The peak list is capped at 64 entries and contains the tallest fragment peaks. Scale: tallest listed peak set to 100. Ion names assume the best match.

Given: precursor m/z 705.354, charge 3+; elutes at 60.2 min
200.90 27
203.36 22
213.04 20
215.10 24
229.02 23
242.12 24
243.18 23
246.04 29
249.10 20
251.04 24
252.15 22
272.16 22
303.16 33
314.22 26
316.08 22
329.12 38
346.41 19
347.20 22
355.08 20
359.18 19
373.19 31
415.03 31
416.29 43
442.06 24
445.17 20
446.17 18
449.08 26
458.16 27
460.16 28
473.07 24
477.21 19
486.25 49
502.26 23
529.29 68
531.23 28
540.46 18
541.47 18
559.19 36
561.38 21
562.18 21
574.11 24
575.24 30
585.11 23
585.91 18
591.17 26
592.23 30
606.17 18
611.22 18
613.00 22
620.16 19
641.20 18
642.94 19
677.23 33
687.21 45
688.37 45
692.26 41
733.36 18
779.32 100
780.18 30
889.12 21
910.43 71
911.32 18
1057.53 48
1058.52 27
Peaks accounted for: 303.16 [y2], 373.19 [b4], 416.29 [y3], 445.17 [b9²⁺], 486.25 [b5], 529.29 [y4], 692.26 [y5], 779.32 [y6], 780.18 [y6 isotope], 910.43 [y7], 911.32 [y7 isotope], 1057.53 [y8], 1058.52 [y8 isotope]
Assignment: VASDIVSC[Carbamidomethyl]GPAFMSYLIQR, probability 0.99
Mods: carbamidomethylation on C8 | Molecular formula: C93H148N24O28S2 | Intensity explained: 32% | Backbone bonds with an ion: 10 of 18 | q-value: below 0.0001 | Source protein: ComE operon protein 4 (comER, P39696) | Organism: Bacillus subtilis | Neutral mass: 2113.040 Da

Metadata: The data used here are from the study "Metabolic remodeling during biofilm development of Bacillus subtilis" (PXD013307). The sample under study is from Bacillus subtilis subsp. subtilis NCIB 3610 = ATCC 6051 = DSM 10. The sample: strain: NCIB 3610; material: pellicle biofilm cells; time: 32 h. Digest: trypsin. Fragmentation was done with HCD. Expect fragment mass errors of up to 0.5 m/z.